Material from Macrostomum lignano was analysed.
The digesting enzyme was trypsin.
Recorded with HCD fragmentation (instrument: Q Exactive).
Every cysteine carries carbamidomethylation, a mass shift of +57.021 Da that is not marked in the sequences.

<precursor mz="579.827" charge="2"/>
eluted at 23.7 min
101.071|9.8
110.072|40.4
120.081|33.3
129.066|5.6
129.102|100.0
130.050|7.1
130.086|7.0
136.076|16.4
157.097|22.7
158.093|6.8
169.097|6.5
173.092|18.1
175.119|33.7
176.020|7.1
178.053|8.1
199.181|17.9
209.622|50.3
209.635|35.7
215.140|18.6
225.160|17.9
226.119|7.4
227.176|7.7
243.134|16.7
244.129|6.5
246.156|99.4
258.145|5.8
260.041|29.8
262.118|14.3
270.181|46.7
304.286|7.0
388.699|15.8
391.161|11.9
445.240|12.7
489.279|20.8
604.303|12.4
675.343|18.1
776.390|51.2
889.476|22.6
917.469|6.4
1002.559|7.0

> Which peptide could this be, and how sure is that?
1. GVLLTADKDAR | 0.99

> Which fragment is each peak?
a2 129.102
b2 157.097
y1-17 158.093
int. TA 173.092
y1 175.119
int. LL-28 199.181
int. LT 215.140
int. LL 227.176
int. DK 244.129
y2 246.156
b3 270.181
y7^2 388.699
y8^2 445.240
y4 489.279
y5 604.303
y6 675.343
y7 776.390
y8 889.476
y9 1002.559

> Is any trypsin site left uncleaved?
1, located after K8.

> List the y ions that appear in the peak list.
y1, y2, y4, y5, y6, y7, y8 and y9.